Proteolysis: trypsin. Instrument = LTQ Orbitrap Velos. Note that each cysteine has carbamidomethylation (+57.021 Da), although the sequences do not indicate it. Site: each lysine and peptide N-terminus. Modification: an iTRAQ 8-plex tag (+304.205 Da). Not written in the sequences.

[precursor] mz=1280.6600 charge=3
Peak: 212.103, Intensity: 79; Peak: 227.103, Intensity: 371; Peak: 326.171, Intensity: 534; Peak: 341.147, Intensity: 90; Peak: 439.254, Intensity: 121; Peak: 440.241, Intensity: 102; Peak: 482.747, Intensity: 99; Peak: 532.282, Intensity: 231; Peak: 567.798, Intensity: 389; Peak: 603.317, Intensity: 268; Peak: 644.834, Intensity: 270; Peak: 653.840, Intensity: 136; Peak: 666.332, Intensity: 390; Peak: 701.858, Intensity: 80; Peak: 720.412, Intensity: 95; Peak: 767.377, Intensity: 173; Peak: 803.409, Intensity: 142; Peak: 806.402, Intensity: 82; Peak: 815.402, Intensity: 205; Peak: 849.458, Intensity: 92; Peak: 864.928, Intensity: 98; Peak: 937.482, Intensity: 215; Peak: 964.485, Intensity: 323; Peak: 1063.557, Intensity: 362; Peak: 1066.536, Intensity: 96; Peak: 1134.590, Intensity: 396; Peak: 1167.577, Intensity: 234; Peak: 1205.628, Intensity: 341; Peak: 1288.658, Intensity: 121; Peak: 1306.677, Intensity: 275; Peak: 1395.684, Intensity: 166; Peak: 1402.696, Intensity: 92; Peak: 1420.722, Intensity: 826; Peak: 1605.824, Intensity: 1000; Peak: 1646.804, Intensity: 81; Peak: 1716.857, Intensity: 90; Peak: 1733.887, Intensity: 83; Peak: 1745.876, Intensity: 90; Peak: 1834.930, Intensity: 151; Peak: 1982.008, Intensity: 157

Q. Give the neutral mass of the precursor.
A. The calculation (m/z − 1.00728) × 3 returns 3838.958 Da.

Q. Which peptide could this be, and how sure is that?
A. GGTSIEDVAATNPEVIFTQPIDITEGLTPEGAHR
Assignment confidence: 0.99
Competing matches: none in contention

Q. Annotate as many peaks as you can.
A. {"212.10": "internal-NP", "227.10": "internal-PE", "326.17": "internal-PEV", "341.15": "internal-NPE", "439.25": "internal-PEVI", "440.24": "y4+", "666.33": "y6+", "720.41": "b5+", "767.38": "y7+", "803.41": "y15++", "849.46": "b6+", "937.48": "y9+", "964.49": "b7+", "1063.56": "b8+", "1066.54": "y10+", "1134.59": "b9+", "1167.58": "y11+", "1205.63": "b10+", "1288.66": "b11-H2O+", "1306.68": "b11+", "1395.68": "y13+", "1402.70": "b12-H2O+", "1420.72": "b12+", "1605.82": "y15+", "1646.80": "b14+", "1716.86": "y16-NH3+", "1733.89": "y16+", "1745.88": "b15+", "1834.93": "y17+", "1982.01": "y18+"}

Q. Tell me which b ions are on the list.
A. b5, b6, b7, b8, b9, b10, b11, b12, b14 and b15.

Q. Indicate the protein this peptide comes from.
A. Succinate--CoA ligase [ADP-forming] subunit beta, mitochondrial (PHATRDRAFT_26921, B7FXA2), residues 165 to 198.

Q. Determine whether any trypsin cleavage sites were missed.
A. Missed cleavages: none.